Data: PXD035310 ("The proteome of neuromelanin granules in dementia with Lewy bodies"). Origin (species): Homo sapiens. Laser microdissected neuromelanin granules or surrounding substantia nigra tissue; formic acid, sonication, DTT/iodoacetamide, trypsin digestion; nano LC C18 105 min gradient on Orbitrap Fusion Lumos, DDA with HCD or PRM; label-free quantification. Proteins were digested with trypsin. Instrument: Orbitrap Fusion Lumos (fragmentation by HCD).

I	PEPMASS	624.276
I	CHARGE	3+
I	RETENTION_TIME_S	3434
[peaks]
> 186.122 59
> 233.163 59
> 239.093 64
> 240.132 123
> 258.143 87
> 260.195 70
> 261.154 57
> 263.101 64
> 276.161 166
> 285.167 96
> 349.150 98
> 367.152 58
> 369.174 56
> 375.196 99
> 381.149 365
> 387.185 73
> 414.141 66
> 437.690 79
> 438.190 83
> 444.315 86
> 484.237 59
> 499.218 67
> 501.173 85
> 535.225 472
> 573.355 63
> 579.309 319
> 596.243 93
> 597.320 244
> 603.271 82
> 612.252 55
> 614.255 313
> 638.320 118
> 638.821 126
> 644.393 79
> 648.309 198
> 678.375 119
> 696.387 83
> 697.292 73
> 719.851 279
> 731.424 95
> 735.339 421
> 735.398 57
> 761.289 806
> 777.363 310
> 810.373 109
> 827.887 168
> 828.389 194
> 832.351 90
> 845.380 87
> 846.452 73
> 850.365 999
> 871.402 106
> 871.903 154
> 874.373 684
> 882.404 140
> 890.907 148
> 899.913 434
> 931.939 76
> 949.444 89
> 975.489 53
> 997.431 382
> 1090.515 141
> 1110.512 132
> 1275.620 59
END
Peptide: M[Oxidation]HESLM[Oxidation]LFDSIC[Carbamidomethyl]NNK
Confidence: 0.99
Modifications: oxidation on M1, oxidation on M6 and carbamidomethylation on C12; Explained intensity: 53%; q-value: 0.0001; Measured neutral mass: 1869.806 Da; Order not shown by the fragments: M1-E3, N14-K15
Identified fragments:
m/z 261.154: y2
m/z 375.196: y3
m/z 535.225: y4
m/z 648.309: y5
m/z 735.339: y6
m/z 850.365: y7
m/z 997.431: y8
m/z 499.218: y8++
m/z 1110.512: y9
m/z 414.141: b3
m/z 501.173: b4
m/z 614.255: b5
m/z 761.289: b6
m/z 381.149: b6++
m/z 874.373: b7
m/z 437.690: b7++
m/z 612.252: b10++
m/z 832.351: y7-H2O
m/z 596.243: b5-H2O
m/z 697.292: b6-CH4SO
m/z 810.373: b7-CH4SO
m/z 263.101: internal FD
m/z 438.190: b7++ M+1
Likely interfering peptide: EKEPIVGSTDYGKDEDSAEALLK/4 at m/z 624.31, with b2 258.143, y2 260.195, b3 387.185, y4 444.315, b4 484.237, y5 573.355, b5 597.320, y6 644.393, b6 696.387, y7 731.424, y8 846.452, y9 975.489, y10 1090.515